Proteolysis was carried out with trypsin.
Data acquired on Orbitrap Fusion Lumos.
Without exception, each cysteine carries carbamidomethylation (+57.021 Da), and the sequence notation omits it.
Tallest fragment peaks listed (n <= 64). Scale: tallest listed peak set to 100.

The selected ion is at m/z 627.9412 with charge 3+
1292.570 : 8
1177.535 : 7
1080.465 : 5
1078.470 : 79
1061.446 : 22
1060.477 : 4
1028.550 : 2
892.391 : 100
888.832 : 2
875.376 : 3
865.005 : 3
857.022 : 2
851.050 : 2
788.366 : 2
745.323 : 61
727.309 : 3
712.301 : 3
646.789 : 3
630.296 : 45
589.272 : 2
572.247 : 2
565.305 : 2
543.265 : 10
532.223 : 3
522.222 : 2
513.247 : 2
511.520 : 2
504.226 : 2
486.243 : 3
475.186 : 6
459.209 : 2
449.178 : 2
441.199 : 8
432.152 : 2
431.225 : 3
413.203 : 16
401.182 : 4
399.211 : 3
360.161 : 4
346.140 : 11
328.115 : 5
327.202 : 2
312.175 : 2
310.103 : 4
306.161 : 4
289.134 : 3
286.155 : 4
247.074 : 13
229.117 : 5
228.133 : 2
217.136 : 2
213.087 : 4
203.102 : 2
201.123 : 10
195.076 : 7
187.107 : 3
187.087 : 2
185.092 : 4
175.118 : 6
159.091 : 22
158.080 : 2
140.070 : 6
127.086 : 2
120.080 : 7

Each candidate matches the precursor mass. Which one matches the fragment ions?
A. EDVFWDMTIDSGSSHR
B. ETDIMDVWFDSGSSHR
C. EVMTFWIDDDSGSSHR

B. Number of matched b and y ions: 7 for A, 15 for B and 9 for C.

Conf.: 99%
Peak assignments:
mz,ion
120.080,immonium F
159.091,immonium W
175.118,y1
201.123,DI-CO internal
203.102,a2
213.087,b2-H2O
229.117,DI internal
247.074,MD internal
286.155,VW internal
312.175,y2
328.115,b3-H2O
346.140,MDV internal
360.161,DIM internal
399.211,y3
401.182,DVW internal
441.199,b4-H2O
459.209,b4
475.186,DIMD internal
486.243,y4
532.223,MDVW internal
543.265,y5
572.247,b5-H2O
589.272,y10^2
630.296,y6
646.789,y11^2
712.301,y12^2
727.309,y7-H2O
745.323,y7
875.376,y8-NH3
892.391,y8
1060.477,y9-H2O
1061.446,y9-NH3
1078.470,y9
1177.535,y10
1292.570,y11